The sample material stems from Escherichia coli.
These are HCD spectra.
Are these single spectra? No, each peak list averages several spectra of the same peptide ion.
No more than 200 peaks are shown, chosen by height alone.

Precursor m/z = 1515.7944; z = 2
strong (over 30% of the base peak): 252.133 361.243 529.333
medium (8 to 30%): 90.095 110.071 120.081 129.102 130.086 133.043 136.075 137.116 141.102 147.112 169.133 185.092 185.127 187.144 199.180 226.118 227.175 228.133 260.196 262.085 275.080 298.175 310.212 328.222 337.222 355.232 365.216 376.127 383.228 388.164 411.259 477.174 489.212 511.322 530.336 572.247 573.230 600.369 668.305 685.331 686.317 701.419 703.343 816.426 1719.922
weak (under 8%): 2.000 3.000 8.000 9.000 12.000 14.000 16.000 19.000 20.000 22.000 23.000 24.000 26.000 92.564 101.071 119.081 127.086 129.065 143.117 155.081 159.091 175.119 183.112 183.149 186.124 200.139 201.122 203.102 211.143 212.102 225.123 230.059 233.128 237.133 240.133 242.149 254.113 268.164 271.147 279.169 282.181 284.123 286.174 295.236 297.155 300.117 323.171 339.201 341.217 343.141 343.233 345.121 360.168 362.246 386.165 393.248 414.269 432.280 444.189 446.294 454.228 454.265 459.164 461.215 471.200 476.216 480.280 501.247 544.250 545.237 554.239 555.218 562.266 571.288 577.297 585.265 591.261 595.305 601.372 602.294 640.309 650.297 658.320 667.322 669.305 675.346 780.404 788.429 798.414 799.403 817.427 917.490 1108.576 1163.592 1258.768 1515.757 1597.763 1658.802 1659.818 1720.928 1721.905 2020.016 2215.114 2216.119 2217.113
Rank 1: LLTTC[+57.0215]NIPVPSDVRVATEFSETAPATLK - 90%
Modified residues: carbamidomethylation on C5
Formula: C133H220N34O44S
Species: Escherichia coli
Stretches of unproven order: T4-N6, P8-D12, V13-F19, S20-E21
Labelled peaks:
120.08  imm F
129.10  y1-18
130.09  y1-17
133.04  imm C(cam)
147.11  y1
199.18  a2
227.18  b2
240.13  APA internal
260.20  y2
268.16  ATL-18 internal
286.17  ATL internal
300.12  PSD internal
310.21  b3-18
328.22  b3
343.23  y3-18
361.24  y3
362.25  y3 isotope
376.13  TC[+57.0215]N internal
383.23  PATL internal
388.16  C[+57.0215]NI internal
411.26  b4-18
414.27  y4-18
432.28  y4
476.22  LTTC[+57.0215] internal
477.17  TTC[+57.0215]N internal
489.21  TC[+57.0215]NI internal
511.32  y5-18
529.33  y5
530.34  y5 isotope
571.29  b5-18
595.31  PVPSDV internal
600.37  y6
601.37  y6 isotope
675.35  a6
685.33  b6-18
686.32  b6-17
701.42  y7
703.34  b6
788.43  a7
798.41  b7-18
799.40  b7-17
816.43  b7
817.43  b7 isotope
917.49  y9
1719.92  y16
1720.93  y16 isotope
1721.91  y16 2nd isotope